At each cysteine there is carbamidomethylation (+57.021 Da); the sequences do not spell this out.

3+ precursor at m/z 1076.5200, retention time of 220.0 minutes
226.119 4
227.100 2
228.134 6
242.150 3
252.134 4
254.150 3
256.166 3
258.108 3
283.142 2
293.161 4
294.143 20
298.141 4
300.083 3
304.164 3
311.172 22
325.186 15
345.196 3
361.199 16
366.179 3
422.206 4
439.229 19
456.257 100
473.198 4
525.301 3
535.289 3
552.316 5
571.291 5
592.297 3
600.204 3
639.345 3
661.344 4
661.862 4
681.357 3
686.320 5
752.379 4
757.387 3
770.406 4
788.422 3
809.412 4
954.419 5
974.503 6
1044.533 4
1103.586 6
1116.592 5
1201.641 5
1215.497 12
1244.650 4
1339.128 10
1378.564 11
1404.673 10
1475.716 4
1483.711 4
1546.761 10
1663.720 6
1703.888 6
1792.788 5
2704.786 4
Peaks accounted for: y4 (456.26), b3 (311.17), b3-NH3 (294.14), b4 (439.23), int. PVQ (325.19), y10 (1215.50), y11 (1378.56), y14 (1663.72), int. VQ (228.13), b5 (552.32), y6 (686.32), y8 (954.42), y15 (1792.79), y5 (571.29), b3-H2O (293.16), b4-NH3 (422.21), b5-NH3 (535.29), b6 (639.35), int. QE (258.11), int. QI (242.15)
Best match: NPVQISQEQLLALETALYCTHMDDPSPR with an M+1 precursor
P(correct): 50%
Also possible: NPVQISQEQ[+0.9840]LLALETALYCTHMDDPSPR, 25%; NPVQISQ[+0.9840]EQLLALETALYCTHMDDPSPR, 15%
Protein match: Carbonic anhydrase 12 (CA12, O43570)
Measured neutral mass: 3226.538 Da (M+1 peak)

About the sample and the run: The biological source of the sample is Homo sapiens. Experimental condition: material: colon mucosa biopsy (sigmoid); clinical group: healthy control; method: nanoLC C18, Q Exactive Plus, positive DDA, label-free. Digestion protease: trypsin. Fragment ions were generated by HCD.